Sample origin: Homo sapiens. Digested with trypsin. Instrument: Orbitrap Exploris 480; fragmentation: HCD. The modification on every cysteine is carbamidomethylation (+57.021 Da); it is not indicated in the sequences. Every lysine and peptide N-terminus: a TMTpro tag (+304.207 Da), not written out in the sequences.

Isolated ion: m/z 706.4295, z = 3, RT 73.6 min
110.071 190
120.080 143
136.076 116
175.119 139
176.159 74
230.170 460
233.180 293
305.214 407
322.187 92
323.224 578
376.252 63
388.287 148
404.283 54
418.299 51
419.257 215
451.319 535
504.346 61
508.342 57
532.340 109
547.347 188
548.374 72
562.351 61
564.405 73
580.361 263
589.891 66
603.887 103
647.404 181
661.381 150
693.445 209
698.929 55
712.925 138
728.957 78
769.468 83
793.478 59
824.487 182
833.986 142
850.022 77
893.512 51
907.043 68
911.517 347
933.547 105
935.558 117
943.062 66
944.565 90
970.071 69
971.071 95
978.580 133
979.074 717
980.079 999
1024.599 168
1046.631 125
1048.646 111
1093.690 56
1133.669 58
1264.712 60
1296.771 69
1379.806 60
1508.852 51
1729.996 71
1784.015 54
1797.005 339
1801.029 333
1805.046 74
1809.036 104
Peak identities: y1 at 451.319, cleaved tag at 305.214, y5 at 911.517, y2 at 580.361, b1 at 419.257, y3 at 693.445, b4++ at 547.347, y4 at 824.487, b6++ at 647.404, y6 at 1024.599, b3 at 661.381, b9++ at 833.986, b7++ at 712.925, b2 at 532.340, b5++ at 603.887, b8++ at 769.468, y7++ at 728.957, y9++ at 850.022, y2-H2O at 562.351, a2 at 504.346, y8++ at 793.478, b4 at 1093.690, y5-H2O at 893.512
Rank 1: NIEKISMLEK (confidence 0.99)
PTMs: only the fixed ones
Formula: C76[13C]21H168N16[15N]6O26S
Theoretical neutral mass: 2116.2747 Da
Precursor error: -3.8 ppm
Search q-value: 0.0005
Organism: Homo sapiens
Neutral mass: 2116.267 Da